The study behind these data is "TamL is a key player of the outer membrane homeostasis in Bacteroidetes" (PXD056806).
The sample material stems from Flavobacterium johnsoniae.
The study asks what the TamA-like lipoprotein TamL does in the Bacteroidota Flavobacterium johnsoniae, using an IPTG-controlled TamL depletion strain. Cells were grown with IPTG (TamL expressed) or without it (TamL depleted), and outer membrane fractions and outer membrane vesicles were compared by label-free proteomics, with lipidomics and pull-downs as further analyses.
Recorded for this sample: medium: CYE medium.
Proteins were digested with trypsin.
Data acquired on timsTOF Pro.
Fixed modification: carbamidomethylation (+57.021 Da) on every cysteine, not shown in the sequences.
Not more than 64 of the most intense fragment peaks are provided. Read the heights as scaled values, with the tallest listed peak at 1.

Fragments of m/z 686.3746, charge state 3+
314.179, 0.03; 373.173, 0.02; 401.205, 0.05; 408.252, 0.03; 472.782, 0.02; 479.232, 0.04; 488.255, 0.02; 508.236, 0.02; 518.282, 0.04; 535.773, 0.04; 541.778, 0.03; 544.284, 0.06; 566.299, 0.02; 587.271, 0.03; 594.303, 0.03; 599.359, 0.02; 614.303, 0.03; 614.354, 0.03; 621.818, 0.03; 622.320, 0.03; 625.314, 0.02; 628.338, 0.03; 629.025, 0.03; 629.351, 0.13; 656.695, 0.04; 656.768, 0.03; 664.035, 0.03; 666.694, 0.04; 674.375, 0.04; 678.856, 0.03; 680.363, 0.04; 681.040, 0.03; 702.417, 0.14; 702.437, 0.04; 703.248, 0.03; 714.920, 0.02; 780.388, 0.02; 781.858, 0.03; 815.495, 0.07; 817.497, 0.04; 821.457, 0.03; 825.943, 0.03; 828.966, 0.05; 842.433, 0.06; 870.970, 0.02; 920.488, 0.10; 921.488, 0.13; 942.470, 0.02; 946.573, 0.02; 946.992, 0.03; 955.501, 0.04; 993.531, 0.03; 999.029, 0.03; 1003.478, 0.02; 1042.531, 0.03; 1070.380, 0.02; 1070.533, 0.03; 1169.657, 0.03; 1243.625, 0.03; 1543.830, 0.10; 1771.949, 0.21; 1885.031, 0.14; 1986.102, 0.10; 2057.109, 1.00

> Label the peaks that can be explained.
[(702.417, "y7"), (815.495, "y8"), (408.252, "y8++"), (714.920, "y13++"), (1543.830, "y14"), (828.966, "y15++"), (1771.949, "y16"), (1885.031, "y17"), (1986.102, "y18"), (993.531, "y18++"), (401.205, "b4"), (621.818, "b11++"), (920.488, "b17++"), (373.173, "y4-NH3"), (614.354, "y6-NH3"), (825.943, "b15-NH3++"), (946.992, "b18-H2O++"), (680.363, "precursor-H2O+++"), (2057.109, "precursor"), (622.320, "b11++ isotope")]

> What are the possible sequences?
ATIDLDDKELQIAIKGDAK (prob. 0.99)